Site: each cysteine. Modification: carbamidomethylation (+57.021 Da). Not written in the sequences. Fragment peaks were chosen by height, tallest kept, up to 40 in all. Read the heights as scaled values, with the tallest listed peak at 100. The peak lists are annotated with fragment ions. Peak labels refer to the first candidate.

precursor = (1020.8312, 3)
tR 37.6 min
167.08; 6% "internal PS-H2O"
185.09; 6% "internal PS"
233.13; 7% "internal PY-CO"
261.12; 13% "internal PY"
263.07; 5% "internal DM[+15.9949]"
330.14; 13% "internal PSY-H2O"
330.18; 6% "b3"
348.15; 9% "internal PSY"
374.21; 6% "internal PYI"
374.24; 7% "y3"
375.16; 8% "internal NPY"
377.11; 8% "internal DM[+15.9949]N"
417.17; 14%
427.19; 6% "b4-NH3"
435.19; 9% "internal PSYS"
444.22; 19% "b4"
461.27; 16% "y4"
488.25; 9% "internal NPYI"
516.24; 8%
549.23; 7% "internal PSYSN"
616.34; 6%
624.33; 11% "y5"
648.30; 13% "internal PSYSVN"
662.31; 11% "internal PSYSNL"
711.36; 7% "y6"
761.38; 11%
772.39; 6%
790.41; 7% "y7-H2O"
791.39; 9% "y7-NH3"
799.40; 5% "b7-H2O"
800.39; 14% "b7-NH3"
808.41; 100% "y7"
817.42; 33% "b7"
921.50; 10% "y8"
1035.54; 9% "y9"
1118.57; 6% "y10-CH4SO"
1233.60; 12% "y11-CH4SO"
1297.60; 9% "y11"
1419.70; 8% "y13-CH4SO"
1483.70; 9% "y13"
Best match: SNKNPYIPSYSVNLSVDM[+15.9949]NLPSYSNLK - 90%
Modified residues: oxidation on M18 | Elemental formula: C135H210N34O45S | Calculated monoisotopic mass: 3059.4910 Da | Error: -6.3 ppm | Share of listed intensity explained: 90% | Bonds covered: 12 of 26 | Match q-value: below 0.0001 | Source protein: Hypothetical lipoprotein (Fjoh_1589, A5FJJ7)

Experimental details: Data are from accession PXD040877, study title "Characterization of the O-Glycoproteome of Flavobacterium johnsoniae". The sample derives from Flavobacterium johnsoniae UW101. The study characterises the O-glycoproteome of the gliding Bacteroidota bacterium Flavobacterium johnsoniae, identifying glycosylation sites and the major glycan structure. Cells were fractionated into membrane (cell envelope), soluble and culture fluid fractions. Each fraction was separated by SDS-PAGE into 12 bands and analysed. Recorded for this sample: strain: UW101; material: soluble fraction; extract: SDS-PAGE gel bands, trypsin digest. The sample was digested using trypsin. The peptides were measured on Orbitrap Fusion Lumos.